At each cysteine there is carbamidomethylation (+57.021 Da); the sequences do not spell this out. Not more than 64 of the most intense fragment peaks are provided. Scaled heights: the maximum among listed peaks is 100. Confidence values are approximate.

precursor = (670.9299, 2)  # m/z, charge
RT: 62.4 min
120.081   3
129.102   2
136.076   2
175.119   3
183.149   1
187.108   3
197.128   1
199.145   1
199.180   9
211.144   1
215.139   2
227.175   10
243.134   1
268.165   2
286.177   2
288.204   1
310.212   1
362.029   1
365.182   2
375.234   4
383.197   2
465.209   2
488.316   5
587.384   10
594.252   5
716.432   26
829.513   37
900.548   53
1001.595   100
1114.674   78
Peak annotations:
175.119 → y1 +R
288.204 → y2 +L
375.234 → y3 +S
488.316 → y4 +L
587.384 → y5 +V
716.432 → y6 +E
829.513 → y7 +L
900.548 → y8 +A
1001.595 → y9 +T
1114.674 → y10 +L
227.175 → b2 +LL
199.180 → a2
197.128 → internal LT-H2O
215.139 → internal LT
243.134 → internal LE
268.165 → internal LTA-H2O
286.177 → internal LTA
First choice: LLLTALEVLSLR (very strong)
Modified residues: none
Calculated mass: 1339.8439 Da
Matched intensity: 93%
Backbone bonds with an ion: 10 of 11
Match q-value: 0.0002
Measured neutral mass: 1339.845 Da

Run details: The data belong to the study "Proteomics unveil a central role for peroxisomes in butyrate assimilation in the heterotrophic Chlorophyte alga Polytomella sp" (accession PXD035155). Species: Polytomella sp. SAG 198.80. The sample: strain: SAG 198.80; material: cells; medium: HBP medium with butyrate (1 gC/L); time: exponential growth phase. The sample was digested using trypsin. Instrument: Q Exactive HF.